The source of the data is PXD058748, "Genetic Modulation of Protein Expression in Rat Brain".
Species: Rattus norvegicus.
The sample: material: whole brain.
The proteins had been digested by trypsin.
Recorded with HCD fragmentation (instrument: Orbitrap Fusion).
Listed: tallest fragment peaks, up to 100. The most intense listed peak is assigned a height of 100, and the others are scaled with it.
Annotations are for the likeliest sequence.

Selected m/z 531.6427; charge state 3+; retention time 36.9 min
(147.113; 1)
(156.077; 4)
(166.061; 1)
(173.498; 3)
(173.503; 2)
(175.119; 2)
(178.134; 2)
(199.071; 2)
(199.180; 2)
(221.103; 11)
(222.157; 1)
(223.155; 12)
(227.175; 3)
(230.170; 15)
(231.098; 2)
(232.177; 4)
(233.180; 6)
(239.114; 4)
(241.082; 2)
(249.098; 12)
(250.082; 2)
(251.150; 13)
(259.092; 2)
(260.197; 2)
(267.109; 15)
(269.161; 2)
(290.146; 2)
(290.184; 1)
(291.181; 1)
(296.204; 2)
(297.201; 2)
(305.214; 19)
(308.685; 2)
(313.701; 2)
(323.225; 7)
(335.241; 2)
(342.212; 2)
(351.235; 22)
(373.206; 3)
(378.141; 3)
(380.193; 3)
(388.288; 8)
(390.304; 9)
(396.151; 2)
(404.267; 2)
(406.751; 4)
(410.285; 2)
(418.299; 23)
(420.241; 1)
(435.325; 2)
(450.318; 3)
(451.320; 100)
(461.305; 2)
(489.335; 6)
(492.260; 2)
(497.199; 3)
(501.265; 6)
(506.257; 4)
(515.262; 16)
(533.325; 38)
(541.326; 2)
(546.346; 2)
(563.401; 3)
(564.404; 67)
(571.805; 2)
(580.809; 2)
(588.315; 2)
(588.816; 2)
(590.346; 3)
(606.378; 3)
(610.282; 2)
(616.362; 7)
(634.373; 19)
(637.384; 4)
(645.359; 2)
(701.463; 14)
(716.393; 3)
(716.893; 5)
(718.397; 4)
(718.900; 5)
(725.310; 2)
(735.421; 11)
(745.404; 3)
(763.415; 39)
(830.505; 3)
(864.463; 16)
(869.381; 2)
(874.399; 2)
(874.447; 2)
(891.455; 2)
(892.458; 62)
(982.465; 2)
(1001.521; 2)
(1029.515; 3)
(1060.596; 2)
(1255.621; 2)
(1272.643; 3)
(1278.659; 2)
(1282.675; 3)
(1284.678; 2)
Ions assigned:
mz,ion
223.16,int HL-CO
231.10,int TE
239.11,int EH-CO
241.08,int EE-H2O
249.10,int EH-H2O
251.15,int HL
259.09,int EE
267.11,int EH
305.21,intact tag
351.24,y(3)++
378.14,int EEH-H2O
380.19,int EHL
390.30,a(1)
396.15,int EEH
406.75,y(4)-H2O++
418.30,b(1)
451.32,y(1)
497.20,int TEEH
506.26,b(6)-H2O++
515.26,b(6)++
533.33,b(2)
564.40,y(2)
571.81,b(7)++
588.32,y(7)++
588.82,y(7)++ isotope
606.38,a(3)
616.36,b(3)-H2O
634.37,b(3)
701.46,y(3)
735.42,a(4)
745.40,b(4)-H2O
763.42,b(4)
830.51,y(4)
864.46,a(5)
874.45,b(5)-H2O
892.46,b(5)
1001.52,a(6)
1029.52,b(6)
1060.60,y(6)
Candidates:
1) (+304.21)-LDTEEHLK(+304.21), 0.99
Mods: a TMTpro tag on the N-terminus and a TMTpro tag on K8; Elemental formula: C58[13C]14H119N13[15N]4O22; Mass error: -0.2 ppm; Cleavages seen: 7 of 7; Source protein: Polyribonucleotide nucleotidyltransferase 1, mitochondrial (Pnpt1, G3V6G7); Position in protein: 318-325; Protein's organism: Rattus norvegicus; Order not shown by the fragments: none